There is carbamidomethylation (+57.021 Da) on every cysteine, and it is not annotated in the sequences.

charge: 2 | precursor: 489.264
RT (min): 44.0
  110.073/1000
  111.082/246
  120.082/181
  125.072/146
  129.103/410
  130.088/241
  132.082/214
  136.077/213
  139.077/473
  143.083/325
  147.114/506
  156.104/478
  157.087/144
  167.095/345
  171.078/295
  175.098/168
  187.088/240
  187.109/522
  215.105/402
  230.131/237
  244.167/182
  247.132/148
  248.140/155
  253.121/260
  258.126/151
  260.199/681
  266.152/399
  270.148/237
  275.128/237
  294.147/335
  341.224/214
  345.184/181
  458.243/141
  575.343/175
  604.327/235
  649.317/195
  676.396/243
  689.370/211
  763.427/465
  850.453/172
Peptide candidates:
- [+26.0157]-TSSTTVDLK - 0.75
- something unlisted - 0.25
Precursor neutral mass: 976.513 Da
What each peak is:
129.103	y1-H2O+
130.088	y1-NH3+
147.114	y1+
187.109	a2+
215.105	b2+
260.199	y2+
575.343	y5+
676.396	y6+
763.427	y7+
850.453	y8+

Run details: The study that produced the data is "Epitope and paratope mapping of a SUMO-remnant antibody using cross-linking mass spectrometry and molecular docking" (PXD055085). Taxonomy: Oryctolagus sp. 'Rabbit_OD'. The study characterises a rabbit SUMO-remnant antibody that enriches peptides carrying the NQTGG remnant. It uses de novo sequencing of the antibody after digestion with different proteases, and cross-linking of the antibody with NQTGG-containing peptides, to map the paratope and key residues in the complementarity-determining regions. Recorded for this sample: material: purified SUMO-remnant antibody; treatment: cross-linked with NQTGG peptide (DSS). Proteins were digested with trypsin.